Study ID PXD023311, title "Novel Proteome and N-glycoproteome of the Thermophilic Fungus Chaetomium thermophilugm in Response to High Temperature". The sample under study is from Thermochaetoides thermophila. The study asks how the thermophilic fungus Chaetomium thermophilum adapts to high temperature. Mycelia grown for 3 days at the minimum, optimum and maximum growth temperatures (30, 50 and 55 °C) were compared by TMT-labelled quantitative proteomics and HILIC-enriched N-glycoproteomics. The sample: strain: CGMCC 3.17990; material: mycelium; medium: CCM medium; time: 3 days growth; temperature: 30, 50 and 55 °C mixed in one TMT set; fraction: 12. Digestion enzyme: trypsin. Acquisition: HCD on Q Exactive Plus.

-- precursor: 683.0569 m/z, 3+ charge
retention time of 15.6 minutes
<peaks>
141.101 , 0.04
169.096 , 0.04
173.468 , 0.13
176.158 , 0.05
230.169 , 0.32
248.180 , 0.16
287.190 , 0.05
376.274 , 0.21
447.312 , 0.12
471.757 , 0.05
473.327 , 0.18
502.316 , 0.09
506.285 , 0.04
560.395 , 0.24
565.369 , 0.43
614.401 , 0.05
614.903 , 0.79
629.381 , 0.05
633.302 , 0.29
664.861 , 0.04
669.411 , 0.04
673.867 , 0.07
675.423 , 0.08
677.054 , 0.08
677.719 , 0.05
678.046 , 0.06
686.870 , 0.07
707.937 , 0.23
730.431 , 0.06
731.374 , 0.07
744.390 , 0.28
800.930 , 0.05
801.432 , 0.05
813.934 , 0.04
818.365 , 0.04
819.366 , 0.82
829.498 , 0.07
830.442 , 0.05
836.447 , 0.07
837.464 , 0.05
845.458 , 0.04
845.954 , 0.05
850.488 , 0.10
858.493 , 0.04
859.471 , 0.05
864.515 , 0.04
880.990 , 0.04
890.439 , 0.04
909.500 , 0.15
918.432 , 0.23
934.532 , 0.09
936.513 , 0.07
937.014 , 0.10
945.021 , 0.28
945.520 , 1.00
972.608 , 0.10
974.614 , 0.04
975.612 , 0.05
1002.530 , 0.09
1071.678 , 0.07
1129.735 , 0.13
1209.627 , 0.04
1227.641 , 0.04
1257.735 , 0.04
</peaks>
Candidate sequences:
  [+229.1629]-GSGSDADVPK[+229.1629]DLAK[+229.1629] 0.99
Formula: C80[13C]12H154N19[15N]3O29
Calculated mass: 2046.1566 Da
Matched intensity: 54%
Protein: Phosphotransferase (CTHT_0057190, G0SCG9)
Protein's organism: Chaetomium thermophilum
Neutral mass: 2046.149 Da
Residues the ladder does not order: S2-D5, A6-D7, P9-K10
Interpreted peaks: 376.274 [y1] | 447.312 [y2] | 560.395 [y3] | 675.423 [y4] | 1129.735 [y6] | 565.369 [y6^2] | 614.903 [y7^2] | 707.937 [y9^2] | 880.990 [y13^2] | 287.190 [b1] | 633.302 [b5] | 819.366 [b7] | 918.432 [b8] | 686.870 [b10^2] | 744.390 [b11^2] | 800.930 [b12^2] | 836.447 [b13^2] | 890.439 [a8] | 677.054 [prec-18^3] | 669.411 [int. DVPK[+229.1629]] | 230.169 [cleaved tag] | 801.432 [b12^2 isotope]